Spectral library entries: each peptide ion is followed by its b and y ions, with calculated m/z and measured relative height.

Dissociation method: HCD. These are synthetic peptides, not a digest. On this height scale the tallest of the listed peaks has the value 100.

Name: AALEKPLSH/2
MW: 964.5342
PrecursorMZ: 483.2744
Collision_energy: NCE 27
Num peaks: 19
143.081 24 b2
156.077 74 y1
243.109 21 y2
256.166 21 b3
291.174 5 y5(2+)
355.695 6 y6(2+)
356.193 4 y3
385.208 13 b4
412.237 100 y7(2+)
447.756 51 y8(2+)
453.246 65 y4
513.303 4 b5
581.341 43 y5
610.356 2 b6
710.383 58 y6
723.440 8 b7
810.472 23 b8
823.467 44 y7
894.504 4 y8

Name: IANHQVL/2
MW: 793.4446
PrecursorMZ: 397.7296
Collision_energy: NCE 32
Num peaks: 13
132.102 74 y1
185.128 28 b2
231.170 9 y2
282.648 28 b5(2+)
299.171 3 b3
332.182 3 b6(2+)
359.229 7 y3
436.230 38 b4
496.288 31 y4
564.289 100 b5
610.331 18 y5
663.357 41 b6
681.368 42 y6

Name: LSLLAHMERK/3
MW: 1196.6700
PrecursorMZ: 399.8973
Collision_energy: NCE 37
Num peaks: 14
147.113 12 y1
201.123 100 b2
303.214 19 y2
314.207 21 b3
350.682 75 y5(2+)
386.200 31 y6(2+)
432.257 22 y3
442.742 19 y7(2+)
499.284 6 y8(2+)
542.800 4 y9(2+)
563.297 81 y4
700.356 57 y5
771.393 81 y6
884.477 35 y7

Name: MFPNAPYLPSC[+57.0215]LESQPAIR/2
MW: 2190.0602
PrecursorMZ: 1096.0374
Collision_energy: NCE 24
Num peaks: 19
175.119 8 y1
279.116 4 b2
456.293 16 y4
561.249 27 b5
671.383 5 y6
800.426 3 y7
815.917 20 y14(2+)
821.365 4 b7
851.435 8 y15(2+)
913.510 3 y8
934.449 20 b8
956.983 100 y17(2+)
1030.517 6 y18(2+)
1031.502 7 b9
1257.626 77 y11
1370.710 7 y12
1533.773 5 y13
1630.826 43 y14
1701.863 5 y15

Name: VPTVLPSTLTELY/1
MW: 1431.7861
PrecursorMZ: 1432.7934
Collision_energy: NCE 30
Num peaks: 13
197.128 11 b2
298.176 92 b3
397.245 88 b4
510.329 100 b5
607.381 11 b6
694.413 14 b7
795.461 19 b8
908.545 21 b9
923.472 87 y8
1009.593 12 b10
1036.556 16 y9
1138.635 27 b11
1251.719 17 b12

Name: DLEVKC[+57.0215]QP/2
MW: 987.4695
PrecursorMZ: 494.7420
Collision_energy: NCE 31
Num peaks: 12
116.071 100 y1
229.118 87 b2
244.129 1 y2
358.161 48 b3
404.160 15 y3
457.229 10 b4
532.255 33 y4
585.324 3 b5
631.323 35 y5
745.355 15 b6
760.366 39 y6
873.413 15 b7

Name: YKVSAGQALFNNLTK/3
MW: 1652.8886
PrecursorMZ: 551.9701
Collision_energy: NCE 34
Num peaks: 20
147.113 11 y1
248.160 17 y2
292.166 13 b2
303.666 2 b6(2+)
361.245 10 y3
367.695 11 b7(2+)
368.703 4 y6(2+)
391.234 6 b3
403.214 4 b8(2+)
475.287 13 y4
478.266 3 b4
549.303 8 b5
589.330 39 y5
606.325 10 b6
734.383 24 b7
736.399 100 y6
805.420 27 b8
849.483 29 y7
918.504 5 b9
920.520 17 y8

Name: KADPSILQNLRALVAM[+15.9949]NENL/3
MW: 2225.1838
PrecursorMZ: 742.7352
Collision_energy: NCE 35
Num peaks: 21
132.102 12 y1
200.139 18 b2
246.145 30 y2
315.166 100 b3
375.187 3 y3
499.251 4 b5
612.335 19 b6
618.857 8 b11(2+)
654.375 22 b12(2+)
710.917 54 b13(2+)
725.419 9 b7
760.451 77 b14(2+)
795.970 80 b15(2+)
853.478 3 b8
869.488 28 b16(2+)
926.509 12 b17(2+)
967.521 3 b9
991.030 9 b18(2+)
1048.052 3 b19(2+)
1049.552 11 y19(2+)
1080.605 3 b10